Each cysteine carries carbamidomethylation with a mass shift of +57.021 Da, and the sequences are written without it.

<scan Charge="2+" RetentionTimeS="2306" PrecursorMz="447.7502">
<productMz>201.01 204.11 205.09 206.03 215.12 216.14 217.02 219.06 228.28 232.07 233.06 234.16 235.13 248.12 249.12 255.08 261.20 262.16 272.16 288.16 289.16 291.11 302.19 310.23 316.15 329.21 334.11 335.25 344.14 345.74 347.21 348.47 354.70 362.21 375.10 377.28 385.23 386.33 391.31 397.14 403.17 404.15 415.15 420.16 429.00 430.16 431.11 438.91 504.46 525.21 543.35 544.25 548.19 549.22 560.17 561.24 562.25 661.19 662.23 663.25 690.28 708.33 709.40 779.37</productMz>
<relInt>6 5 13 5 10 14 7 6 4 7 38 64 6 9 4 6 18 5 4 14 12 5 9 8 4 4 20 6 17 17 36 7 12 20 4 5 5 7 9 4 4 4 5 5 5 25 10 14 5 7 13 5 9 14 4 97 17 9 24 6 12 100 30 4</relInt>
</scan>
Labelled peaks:
y2 +SK: 234.16
y3 +L: 347.21
y5 +LT: 561.24
y6 +F: 708.33
y6 2+: 354.70
y7 +A: 779.37
b3 +DAF: 334.11
b5 +LT: 548.19
b6 +L: 661.19
y2-H2O: 216.14
y3-H2O: 329.21
y5-H2O: 543.35
b3-H2O: 316.15
precursor-H2O 2+: 438.91
y5 M+1: 562.25
y6 M+1: 709.40
Call: DAFLTLSK
ID confidence: 99%
Not ruled out: n/a
Mods: none
Chemical formula: C41H67N9O13
Monoisotopic mass: 893.4858 Da
Taxon: Bacillus subtilis
Residues the ladder does not order: L4-T5, S7-K8

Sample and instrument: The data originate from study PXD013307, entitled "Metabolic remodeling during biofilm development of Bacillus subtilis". Biological source: Bacillus subtilis subsp. subtilis NCIB 3610 = ATCC 6051 = DSM 10. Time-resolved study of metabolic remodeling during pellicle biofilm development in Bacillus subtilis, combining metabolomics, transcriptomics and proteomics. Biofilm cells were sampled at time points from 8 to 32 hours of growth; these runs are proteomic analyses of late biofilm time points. Sample conditions: strain: NCIB 3610; material: pellicle biofilm cells; time: 28 h. Cleavage enzyme: trypsin. Fragmentation was done with HCD. Low-resolution MS/MS; allow 0.5 m/z on fragment masses.